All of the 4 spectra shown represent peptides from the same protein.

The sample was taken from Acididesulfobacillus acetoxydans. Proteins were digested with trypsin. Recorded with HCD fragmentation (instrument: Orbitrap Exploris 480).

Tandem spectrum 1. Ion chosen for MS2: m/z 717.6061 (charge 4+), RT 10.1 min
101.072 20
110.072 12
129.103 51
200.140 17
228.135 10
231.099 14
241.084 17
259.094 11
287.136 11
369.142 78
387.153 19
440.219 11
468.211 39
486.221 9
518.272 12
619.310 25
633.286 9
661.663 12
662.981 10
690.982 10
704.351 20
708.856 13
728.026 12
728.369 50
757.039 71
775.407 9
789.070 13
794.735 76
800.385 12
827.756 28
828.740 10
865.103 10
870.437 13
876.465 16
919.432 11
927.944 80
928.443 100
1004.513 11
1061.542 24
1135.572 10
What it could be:
1. EEQVLSAGAKPSAGSEAGHGQTGVTGSQAR (near certain)
Ion assignments:
- y20++ isotope, 928.443
- y20++, 927.944
- b3-H2O+, 369.142
- y26+++, 794.735
- y25+++, 757.039
- b4-H2O+, 468.211
- y27+++, 827.756
- y6+, 619.310
- y11+, 1061.542
- Q immonium, 101.072
- y23+++, 704.351
- b3+, 387.153
- int(AK), 200.140
- b2-H2O+, 241.084
- y9+, 876.465
- a2+, 231.099
- y28+++, 870.437
- y5+, 518.272
- y24+++, 728.026
- y21+++, 661.663
- H immonium, 110.072
- y17++, 800.385
- y10+, 1004.513
- y20-NH3++, 919.432
- b2+, 259.094
- int(GQT), 287.136
- int(QV), 228.135
- y8+, 775.407
- b4+, 486.221

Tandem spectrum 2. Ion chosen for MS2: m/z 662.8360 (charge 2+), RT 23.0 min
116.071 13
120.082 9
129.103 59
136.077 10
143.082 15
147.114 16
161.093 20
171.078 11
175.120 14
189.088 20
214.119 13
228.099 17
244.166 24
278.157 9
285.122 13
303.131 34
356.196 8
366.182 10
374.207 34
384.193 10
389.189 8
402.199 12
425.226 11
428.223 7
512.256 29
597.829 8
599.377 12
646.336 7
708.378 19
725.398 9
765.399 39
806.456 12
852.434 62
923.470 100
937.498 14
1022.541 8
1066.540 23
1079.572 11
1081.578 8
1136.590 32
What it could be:
1. STGGVASGPVSFMK (near certain)
Ion assignments:
- y9+, 923.470
- y8+, 852.434
- y1-H2O+, 129.103
- y7+, 765.399
- b4+, 303.131
- a5+, 374.207
- y12+, 1136.590
- y4+, 512.256
- b2+, 189.088
- a2+, 161.093
- y6+, 708.378
- b3-H2O+, 228.099
- y1+, 147.114
- b4-H2O+, 285.122
- int(GGV), 214.119
- b5+, 402.199
- b2-H2O+, 171.078
- y3+, 425.226
- b5-H2O+, 384.193
- y2+, 278.157
- F immonium, 120.082
- y10+, 1022.541

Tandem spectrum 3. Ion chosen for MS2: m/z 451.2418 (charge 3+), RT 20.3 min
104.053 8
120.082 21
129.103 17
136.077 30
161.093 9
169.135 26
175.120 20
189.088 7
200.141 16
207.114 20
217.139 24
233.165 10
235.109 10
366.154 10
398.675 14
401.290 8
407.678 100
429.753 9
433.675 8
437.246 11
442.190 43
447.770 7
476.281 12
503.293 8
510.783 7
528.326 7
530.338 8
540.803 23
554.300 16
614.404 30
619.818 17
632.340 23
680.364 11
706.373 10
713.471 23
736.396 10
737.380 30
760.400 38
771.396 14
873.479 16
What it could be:
1. IMSFIQEEARK (near certain)
Ion assignments:
- y6+, 760.400
- a2+, 217.139
- y5+, 632.340
- F immonium, 120.082
- y10++, 619.818
- y1-H2O+, 129.103
- y7+, 873.479
- y9++, 554.300
- y7++, 437.246
- y4+, 503.293
- M immonium, 104.053
- y8++, 510.783

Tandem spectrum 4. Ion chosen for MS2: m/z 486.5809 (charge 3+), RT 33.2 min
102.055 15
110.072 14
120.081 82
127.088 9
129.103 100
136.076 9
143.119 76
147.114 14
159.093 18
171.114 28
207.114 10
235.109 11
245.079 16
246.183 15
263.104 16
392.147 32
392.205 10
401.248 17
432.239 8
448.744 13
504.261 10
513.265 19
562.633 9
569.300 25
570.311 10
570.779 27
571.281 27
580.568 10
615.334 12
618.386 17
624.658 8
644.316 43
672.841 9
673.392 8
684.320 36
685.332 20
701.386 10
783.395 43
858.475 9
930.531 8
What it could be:
1. AVFDEIVDHAWR (near certain)
Ion assignments:
- F immonium, 120.081
- a2+, 143.119
- y6+, 783.395
- y10++, 644.316
- y5+, 684.320
- int(FDE), 392.147
- b2+, 171.114
- y9++ isotope, 571.281
- y9++, 570.779
- y4+, 569.300
- y11-NH3++, 685.332
- y8++, 513.265
- W immonium, 159.093
- int(FD), 263.104
- int(DE), 245.079
- E immonium, 102.055
- H immonium, 110.072
- y7++, 448.744
- int(FD-CO), 235.109
- y6++, 392.205
- y8-H2O++, 504.261
- y3+, 432.239

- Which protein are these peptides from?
  Ribonucleoside-diphosphate reductase (DEACI_0682, A0A8S0VVS0).

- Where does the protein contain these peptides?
  STGGVASGPVSFMK (146-159), AVFDEIVDHAWR (243-254), IMSFIQEEARK (751-761), EEQVLSAGAKPSAGSEAGHGQTGVTGSQAR (939-968).

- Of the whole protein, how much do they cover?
  Coverage by residue: 67 of 1198 (6%).